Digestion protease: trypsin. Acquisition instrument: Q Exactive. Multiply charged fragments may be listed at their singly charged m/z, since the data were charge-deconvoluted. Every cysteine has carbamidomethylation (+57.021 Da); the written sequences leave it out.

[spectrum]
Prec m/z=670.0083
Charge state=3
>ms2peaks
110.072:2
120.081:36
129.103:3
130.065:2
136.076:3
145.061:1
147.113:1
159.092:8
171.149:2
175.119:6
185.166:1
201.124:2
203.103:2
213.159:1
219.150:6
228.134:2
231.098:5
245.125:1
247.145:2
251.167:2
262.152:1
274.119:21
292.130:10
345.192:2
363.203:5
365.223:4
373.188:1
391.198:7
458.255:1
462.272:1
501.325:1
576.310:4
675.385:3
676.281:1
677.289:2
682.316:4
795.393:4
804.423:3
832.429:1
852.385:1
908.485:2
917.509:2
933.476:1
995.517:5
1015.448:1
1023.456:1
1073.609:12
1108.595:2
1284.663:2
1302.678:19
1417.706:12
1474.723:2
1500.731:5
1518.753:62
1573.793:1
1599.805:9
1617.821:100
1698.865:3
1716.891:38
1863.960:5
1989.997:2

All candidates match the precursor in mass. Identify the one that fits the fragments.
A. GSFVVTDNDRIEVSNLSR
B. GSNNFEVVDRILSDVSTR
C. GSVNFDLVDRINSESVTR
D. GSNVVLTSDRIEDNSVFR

Candidate A.

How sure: 0.99
Assignments: 175.119 = y1 | 262.152 = y2 | 576.310 = y5 | 675.385 = y6 | 804.423 = y7 | 917.509 = y8 | 1073.609 = y9 | 1302.678 = y11 | 1417.706 = y12 | 1518.753 = y13 | 1617.821 = y14 | 1716.891 = y15 | 1863.960 = y16 | 145.061 = b2 | 292.130 = b3 | 391.198 = b4 | 245.125 = y2-NH3 | 1284.663 = y11-H2O | 1500.731 = y13-H2O | 1599.805 = y14-H2O | 274.119 = b3-H2O | 373.188 = b4-H2O | 363.203 = a4 | 201.124 = int(VT) | 219.150 = int(FV-CO) | 228.134 = int(NL) | 247.145 = int(FV) | 120.081 = imm(F)